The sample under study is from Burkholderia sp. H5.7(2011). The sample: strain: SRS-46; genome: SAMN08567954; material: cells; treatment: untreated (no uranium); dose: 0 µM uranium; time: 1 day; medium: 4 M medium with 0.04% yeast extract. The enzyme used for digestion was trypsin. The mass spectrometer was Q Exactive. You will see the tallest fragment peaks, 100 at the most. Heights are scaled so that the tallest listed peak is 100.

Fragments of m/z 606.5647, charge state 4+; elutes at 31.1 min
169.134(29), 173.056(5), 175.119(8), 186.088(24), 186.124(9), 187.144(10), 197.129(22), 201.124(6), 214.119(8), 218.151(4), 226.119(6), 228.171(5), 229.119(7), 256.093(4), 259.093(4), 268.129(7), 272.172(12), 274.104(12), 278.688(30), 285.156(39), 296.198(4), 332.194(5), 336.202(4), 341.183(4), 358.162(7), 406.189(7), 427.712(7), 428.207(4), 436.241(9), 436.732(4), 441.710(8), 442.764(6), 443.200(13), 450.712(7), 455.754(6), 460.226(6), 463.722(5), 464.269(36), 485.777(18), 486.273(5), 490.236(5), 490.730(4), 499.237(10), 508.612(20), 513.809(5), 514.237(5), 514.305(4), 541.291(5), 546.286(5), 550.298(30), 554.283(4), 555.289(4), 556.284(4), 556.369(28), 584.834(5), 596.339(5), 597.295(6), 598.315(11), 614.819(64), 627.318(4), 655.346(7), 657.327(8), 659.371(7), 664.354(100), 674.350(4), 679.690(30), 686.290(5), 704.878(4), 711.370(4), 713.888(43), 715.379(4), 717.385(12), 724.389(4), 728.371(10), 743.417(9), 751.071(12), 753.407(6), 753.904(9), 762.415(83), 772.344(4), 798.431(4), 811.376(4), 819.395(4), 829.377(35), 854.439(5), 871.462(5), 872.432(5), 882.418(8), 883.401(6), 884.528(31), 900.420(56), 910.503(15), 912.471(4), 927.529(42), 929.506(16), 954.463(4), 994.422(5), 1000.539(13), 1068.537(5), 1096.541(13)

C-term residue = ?
R, arginine.

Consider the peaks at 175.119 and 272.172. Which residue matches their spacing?
The distance between the peaks is 97.053, which fits the residue mass of proline (P), 97.053.

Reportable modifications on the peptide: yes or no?
No, nothing to report.

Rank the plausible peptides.
GDTLGRNDAPVVEEVAEDKRPR (0.99)

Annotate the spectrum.
175.119  y(1)
272.172  y(2)
556.369  y(4)
278.688  y(4)++
336.202  y(5)++
436.241  y(7)++
485.777  y(8)++
550.298  y(9)++
614.819  y(10)++
664.354  y(11)++
713.888  y(12)++
762.415  y(13)++
508.612  y(13)+++
912.471  y(16)++
679.690  y(18)+++
717.385  y(19)+++
751.071  y(20)+++
173.056  b(2)
274.104  b(3)
829.377  b(8)
900.420  b(9)
450.712  b(9)++
499.237  b(10)++
1096.541  b(11)
598.315  b(12)++
541.291  y(9)-H2O++
655.346  y(11)-H2O++
704.878  y(12)-H2O++
753.407  y(13)-H2O++
753.904  y(13)-NH3++
256.093  b(3)-H2O
811.376  b(8)-H2O
406.189  b(8)-H2O++
883.401  b(9)-NH3
441.710  b(9)-H2O++
490.236  b(10)-H2O++
490.730  b(10)-NH3++
169.134  internal-PV-CO
197.129  internal-PV
201.124  internal-VE-CO
229.119  internal-VE
259.093  internal-EE
296.198  internal-PVV
358.162  internal-VEE
443.200  internal-GRND
554.283  internal-PVVEE

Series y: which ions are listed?
y1, y2, y4, y5, y7, y8, y9, y10, y11, y12, y13, y16, y18, y19 and y20.

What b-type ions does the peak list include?
b2, b3, b8, b9, b10, b11 and b12.